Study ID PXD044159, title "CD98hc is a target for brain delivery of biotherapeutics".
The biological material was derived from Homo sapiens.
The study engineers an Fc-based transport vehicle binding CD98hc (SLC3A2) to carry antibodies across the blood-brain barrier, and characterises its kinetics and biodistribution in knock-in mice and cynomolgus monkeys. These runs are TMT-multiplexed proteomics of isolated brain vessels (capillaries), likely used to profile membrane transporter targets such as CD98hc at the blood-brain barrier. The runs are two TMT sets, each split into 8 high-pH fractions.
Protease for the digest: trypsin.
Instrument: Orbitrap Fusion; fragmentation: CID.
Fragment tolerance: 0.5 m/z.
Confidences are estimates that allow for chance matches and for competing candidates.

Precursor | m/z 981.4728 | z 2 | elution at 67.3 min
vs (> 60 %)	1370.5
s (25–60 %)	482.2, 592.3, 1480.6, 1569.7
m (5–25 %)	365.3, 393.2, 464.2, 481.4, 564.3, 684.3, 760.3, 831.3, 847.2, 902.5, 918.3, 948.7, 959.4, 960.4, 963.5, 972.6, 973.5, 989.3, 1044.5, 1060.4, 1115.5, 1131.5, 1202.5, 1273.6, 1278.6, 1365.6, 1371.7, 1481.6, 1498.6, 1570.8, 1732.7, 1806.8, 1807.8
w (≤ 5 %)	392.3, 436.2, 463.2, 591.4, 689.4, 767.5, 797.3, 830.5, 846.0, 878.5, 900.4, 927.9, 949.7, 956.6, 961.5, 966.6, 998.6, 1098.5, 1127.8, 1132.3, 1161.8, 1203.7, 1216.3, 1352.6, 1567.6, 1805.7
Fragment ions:
- 482.2: y4+
- 684.3: y6+ +SD
- 847.2: y7+ +Y
- 918.3: y8+ +A
- 989.3: y9+ +A
- 1060.4: y10+ +A
- 1131.5: y11+ +A
- 1202.5: y12+ +A
- 1273.6: y13+ +A
- 1370.5: y14+ +P
- 1498.6: y15+ +Q
- 1569.7: y16+ +A
- 393.2: b1+ +(tmt)-Y
- 464.2: b2+ +A
- 592.3: b3+ +Q
- 689.4: b4+ +P
- 760.3: b5+ +A
- 831.3: b6+ +A
- 902.5: b7+ +A
- 973.5: b8+ +A
- 1044.5: b9+ +A
- 1115.5: b10+ +A
- 1278.6: b11+ +Y
- 1365.6: b12+ +S
- 1480.6: b13+ +D
- 1567.6: b14+ +S
- 900.4: y8-H2O+
- 1352.6: y14-H2O+
- 956.6: b8-NH3+
- 1098.5: b10-NH3+
- 365.3: a1+
- 436.2: a2+
- 564.3: a3+
- 972.6: p-H2O++
- 1132.3: y11+ isotope
- 1371.7: y14+ isotope
- 1570.8: y16+ isotope
Hits:
#1 (tmt)-YAQPAAAAAAYSDSYGR, probable, 90%
Formula: C84[13C]4H129N22[15N]O28
Mass error: -8.7 ppm
Backbone bonds with an ion: 14 of 16
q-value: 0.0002
Species: Homo sapiens
Observed mass: 1960.931 Da
Order not fixed by the main ion series: Y15-R17